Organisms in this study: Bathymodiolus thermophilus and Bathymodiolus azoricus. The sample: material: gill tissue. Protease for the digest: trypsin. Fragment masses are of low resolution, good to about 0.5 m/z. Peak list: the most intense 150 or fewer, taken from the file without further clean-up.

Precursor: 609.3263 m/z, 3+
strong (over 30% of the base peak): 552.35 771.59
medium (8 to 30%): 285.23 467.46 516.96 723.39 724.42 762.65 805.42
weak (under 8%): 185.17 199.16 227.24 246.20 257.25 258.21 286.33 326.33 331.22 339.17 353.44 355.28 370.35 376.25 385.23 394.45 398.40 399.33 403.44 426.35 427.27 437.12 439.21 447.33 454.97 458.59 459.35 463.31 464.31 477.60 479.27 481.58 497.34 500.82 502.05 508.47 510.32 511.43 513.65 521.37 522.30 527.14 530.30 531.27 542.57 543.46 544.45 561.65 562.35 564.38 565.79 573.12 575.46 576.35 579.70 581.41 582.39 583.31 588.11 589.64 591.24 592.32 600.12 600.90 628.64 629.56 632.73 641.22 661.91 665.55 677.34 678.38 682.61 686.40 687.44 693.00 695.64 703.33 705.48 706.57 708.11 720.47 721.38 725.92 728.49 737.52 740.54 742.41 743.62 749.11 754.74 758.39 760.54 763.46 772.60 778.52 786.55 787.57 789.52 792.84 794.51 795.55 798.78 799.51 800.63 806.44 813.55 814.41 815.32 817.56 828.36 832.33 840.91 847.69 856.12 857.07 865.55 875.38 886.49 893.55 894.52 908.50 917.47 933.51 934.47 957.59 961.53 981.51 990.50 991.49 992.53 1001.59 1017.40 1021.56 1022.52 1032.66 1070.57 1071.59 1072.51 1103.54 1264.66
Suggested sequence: GGGIPDLIAVQQDVSGTAK
Posterior probability: 0.99
Mods: none
Elemental formula: C78H132N22O28
Calculated monoisotopic mass: 1824.9581 Da
Error: -0.6 ppm
Backbone bonds with an ion: 10 of 18
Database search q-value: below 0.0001
Observed mass: 1824.957 Da
Order not fixed by the main ion series: G1-I4, P5-D6, G16-K19
Marked peaks: b4 (285.23), y4 (376.25), y5 (463.31), y5 13C (464.31), y9(2+) (467.46), b6 (497.34), b11(2+) (511.43), y10(2+) (516.96), y11-H2O(2+) (543.46), y11(2+) (552.35), y6 (562.35), a7 (582.39), y7 (677.34), y7 13C (678.38), b14(2+) (682.61), b8-H2O (705.48), b8 (723.39), b8 13C (724.42), b15(2+) (725.92), y15-H2O(2+) (762.65), y15(2+) (771.59), b9 (794.51), y8 (805.42), y8 13C (806.44), b10 (893.55), b10 13C (894.52), y9 (933.51)